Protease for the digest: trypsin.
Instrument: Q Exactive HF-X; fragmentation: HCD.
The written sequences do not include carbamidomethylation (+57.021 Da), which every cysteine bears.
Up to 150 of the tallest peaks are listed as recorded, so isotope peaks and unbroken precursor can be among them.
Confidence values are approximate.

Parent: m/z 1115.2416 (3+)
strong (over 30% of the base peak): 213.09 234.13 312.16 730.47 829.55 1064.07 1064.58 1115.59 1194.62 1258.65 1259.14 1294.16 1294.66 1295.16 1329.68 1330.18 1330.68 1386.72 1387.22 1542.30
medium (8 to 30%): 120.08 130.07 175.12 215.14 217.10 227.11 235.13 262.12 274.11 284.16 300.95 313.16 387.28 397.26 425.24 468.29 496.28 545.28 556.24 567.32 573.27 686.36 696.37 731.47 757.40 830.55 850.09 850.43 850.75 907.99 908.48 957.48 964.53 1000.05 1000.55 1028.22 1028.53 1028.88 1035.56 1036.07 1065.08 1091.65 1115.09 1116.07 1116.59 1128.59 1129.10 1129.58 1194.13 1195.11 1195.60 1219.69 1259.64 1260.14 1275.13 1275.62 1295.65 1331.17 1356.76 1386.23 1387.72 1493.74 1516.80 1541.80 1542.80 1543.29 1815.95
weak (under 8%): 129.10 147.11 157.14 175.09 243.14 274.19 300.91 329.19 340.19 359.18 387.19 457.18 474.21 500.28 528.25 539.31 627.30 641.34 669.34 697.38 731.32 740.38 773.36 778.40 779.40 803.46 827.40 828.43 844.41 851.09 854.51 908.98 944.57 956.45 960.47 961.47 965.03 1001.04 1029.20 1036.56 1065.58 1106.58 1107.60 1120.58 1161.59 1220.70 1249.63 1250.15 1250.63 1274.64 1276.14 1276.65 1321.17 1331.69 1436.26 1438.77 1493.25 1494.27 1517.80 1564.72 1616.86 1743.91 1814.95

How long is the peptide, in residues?
30 amino acid residues.

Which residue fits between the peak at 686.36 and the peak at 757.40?
Between the peaks lies a gap of 71.04, matching alanine (A), for which the residue mass is 71.04.

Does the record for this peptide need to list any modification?
No, nothing to report.

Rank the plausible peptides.
NFPDVLAAEMEGAAIAQVCHQFDVPFVIVR
Certainty: near certain, 99%

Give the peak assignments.
y1 175.12, y2 274.19, y3 387.28, y6 730.47, y7 829.55, y8 944.57, y9 1091.65, y10 1219.69, y11 1356.76, y12 1516.80, y14 1743.91, y15 1814.95, y15²⁺ 907.99, y16²⁺ 964.53, y17²⁺ 1000.05, y18²⁺ 1035.56, y19²⁺ 1064.07, y20²⁺ 1128.59, y21²⁺ 1194.13, y22²⁺ 1258.65, y23²⁺ 1294.16, y24²⁺ 1329.68, y25²⁺ 1386.23, y27²⁺ 1493.25, y28²⁺ 1541.80, b2 262.12, b3 359.18, b4 474.21, b5 573.27, b6 686.36, b7 757.40, b8 828.43, b9 957.48, y22-H2O²⁺ 1249.63, y24-NH3²⁺ 1321.17, b4-NH3 457.18, b5-NH3 556.24, b6-NH3 669.34, b7-NH3 740.38, a2 234.13, a5 545.28, internal PD 213.09, internal PDV 312.16, internal PDVL 425.24, internal PDVLA 496.28, internal PDVLAA 567.32, immonium F 120.08, a2+i 235.13, y6+i 731.47, y7+i 830.55, y16²⁺+i 965.03, y17²⁺+i 1000.55, y18²⁺+i 1036.07, y18²⁺+2i 1036.56, y19²⁺+i 1064.58, y19²⁺+2i 1065.08, y19²⁺+3i 1065.58, y20²⁺+i 1129.10, y22²⁺+i 1259.14, y22²⁺+2i 1259.64, y22²⁺+3i 1260.14, y23²⁺+i 1294.66, y23²⁺+2i 1295.16, y24²⁺+i 1330.18, y24²⁺+2i 1330.68, y24²⁺+3i 1331.17, y25²⁺+i 1386.72, y25²⁺+2i 1387.22, y25²⁺+3i 1387.72, y12+i 1517.80, y28²⁺+i 1542.30, y28²⁺+2i 1542.80, y28²⁺+3i 1543.29, y15+i 1815.95